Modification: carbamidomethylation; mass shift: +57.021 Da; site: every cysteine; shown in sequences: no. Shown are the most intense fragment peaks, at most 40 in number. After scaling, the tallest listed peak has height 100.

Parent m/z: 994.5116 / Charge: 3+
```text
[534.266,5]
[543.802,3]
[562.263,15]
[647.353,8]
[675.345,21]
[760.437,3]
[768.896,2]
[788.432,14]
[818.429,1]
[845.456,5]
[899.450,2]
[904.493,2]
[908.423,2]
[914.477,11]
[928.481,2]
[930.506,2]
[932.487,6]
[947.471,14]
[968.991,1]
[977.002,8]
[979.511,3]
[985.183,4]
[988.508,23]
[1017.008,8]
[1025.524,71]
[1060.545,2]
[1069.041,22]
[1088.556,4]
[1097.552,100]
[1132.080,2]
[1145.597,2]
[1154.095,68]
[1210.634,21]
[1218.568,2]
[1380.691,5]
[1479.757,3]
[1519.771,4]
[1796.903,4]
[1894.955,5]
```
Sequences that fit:
- VDLSM[+15.9949]LGTCKKVTVSKDDTVILDGAGDK (90%)
Monoisotopic mass: 2980.5097 Da
Mass error: +1.1 ppm
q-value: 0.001
Measured neutral mass: 2980.513 Da
Residues the ladder does not order: V1-M5, G7-S15, D17-V20, D23-K28
Interpreted peaks: 1218.568 = y12, 562.263 = b5, 675.345 = b6 +L, 818.429 = b15 2+, 1097.552 = b20 2+, 1154.095 = b21 2+ +I, 1210.634 = b22 2+ +L, 1088.556 = b20-H2O 2+, 1145.597 = b21-NH3 2+, 988.508 = precursor-H2O 3+

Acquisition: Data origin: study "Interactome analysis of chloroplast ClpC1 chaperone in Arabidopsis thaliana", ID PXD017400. This sample is of Arabidopsis thaliana origin. Conditions of this sample: material: rosette leaf, StrepTactin affinity eluate. Protease for the digest: trypsin. Acquired on Q Exactive.